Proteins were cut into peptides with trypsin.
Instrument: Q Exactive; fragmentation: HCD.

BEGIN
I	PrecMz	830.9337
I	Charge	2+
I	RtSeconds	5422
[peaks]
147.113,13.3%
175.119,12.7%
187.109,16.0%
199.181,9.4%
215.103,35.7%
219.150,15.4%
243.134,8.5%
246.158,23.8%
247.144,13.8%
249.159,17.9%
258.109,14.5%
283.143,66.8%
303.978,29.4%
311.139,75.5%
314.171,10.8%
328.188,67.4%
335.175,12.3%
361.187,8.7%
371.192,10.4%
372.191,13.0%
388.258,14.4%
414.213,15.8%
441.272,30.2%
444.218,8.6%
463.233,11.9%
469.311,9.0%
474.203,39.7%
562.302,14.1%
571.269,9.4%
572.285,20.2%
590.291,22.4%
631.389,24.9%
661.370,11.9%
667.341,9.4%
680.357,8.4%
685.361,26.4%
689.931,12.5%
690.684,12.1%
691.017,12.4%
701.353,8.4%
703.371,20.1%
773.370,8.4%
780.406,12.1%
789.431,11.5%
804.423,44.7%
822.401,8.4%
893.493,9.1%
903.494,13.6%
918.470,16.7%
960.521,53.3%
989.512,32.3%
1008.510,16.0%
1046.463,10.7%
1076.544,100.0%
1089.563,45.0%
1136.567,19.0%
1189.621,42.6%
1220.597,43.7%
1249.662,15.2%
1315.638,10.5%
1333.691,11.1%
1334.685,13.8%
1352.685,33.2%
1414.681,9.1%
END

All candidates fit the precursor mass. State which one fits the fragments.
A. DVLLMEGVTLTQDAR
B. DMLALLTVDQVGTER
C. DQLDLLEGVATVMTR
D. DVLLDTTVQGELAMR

Pick A, DVLLMEGVTLTQDAR.

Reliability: very high, 99%
Ion assignments:
ion	m/z
y1	175.119
a2	187.109
b2	215.103
y2	246.158
b3	328.188
y3	361.187
b4	441.272
y5-H2O	572.285
y5	590.291
y12 2+	667.341
y6-H2O	685.361
b6	701.353
y6	703.371
y7	804.423
y8	903.494
y9	960.521
y10	1089.563
y11	1220.597
y12	1333.691
y12 13C	1334.685
Apparently also in the isolation window: YFYISAEQVVQGMK, charge 2, m/z 831.91; its peaks: y1 147.113, b2 311.139, y3 335.175, y4 463.233, b3 474.203, y5 562.302, y6 661.370, y7 789.431, y8 918.470, y9 989.512, y10 1076.544, y11 1189.621, y12 1352.685